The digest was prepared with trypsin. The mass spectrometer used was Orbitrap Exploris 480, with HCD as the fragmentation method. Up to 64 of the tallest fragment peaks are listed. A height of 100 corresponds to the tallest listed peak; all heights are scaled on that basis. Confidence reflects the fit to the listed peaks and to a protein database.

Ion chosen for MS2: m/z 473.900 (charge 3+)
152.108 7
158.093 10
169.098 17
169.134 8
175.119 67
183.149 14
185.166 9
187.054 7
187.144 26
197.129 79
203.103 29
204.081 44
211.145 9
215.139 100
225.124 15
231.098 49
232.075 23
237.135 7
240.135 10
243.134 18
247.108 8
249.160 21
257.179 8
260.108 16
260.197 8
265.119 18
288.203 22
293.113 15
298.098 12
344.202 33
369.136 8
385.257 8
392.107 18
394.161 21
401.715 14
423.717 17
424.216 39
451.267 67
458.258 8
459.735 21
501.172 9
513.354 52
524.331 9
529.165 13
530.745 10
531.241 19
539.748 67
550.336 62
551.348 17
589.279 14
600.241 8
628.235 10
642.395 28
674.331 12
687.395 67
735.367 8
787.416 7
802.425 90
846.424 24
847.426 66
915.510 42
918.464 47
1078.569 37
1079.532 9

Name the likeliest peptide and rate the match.
  ELVC(+57.02)AC(+57.02)HVYLR - 99%

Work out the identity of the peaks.
- 158.093: y(1)-NH3
- 175.119: y(1)
- 204.081: internal C(+57.02)A-CO
- 215.139: a(2)
- 225.124: b(2)-H2O
- 232.075: internal C(+57.02)A
- 237.135: internal HV
- 243.134: b(2)
- 260.108: internal VC(+57.02)
- 288.203: y(2)
- 298.098: internal C(+57.02)H
- 344.202: y(5)++
- 369.136: internal AC(+57.02)H
- 392.107: internal C(+57.02)AC(+57.02)
- 424.216: y(6)++
- 451.267: y(3)
- 459.735: y(7)++
- 529.165: internal C(+57.02)AC(+57.02)H
- 531.241: y(8)-NH3++
- 539.748: y(8)++
- 550.336: y(4)
- 589.279: y(9)++
- 687.395: y(5)
- 847.426: y(6)
- 918.464: y(7)

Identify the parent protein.
Cysteine--tRNA ligase, cytoplasmic (A0A8R1WHT1), residues 507 to 517 (not unique: other genes encoding it, 1).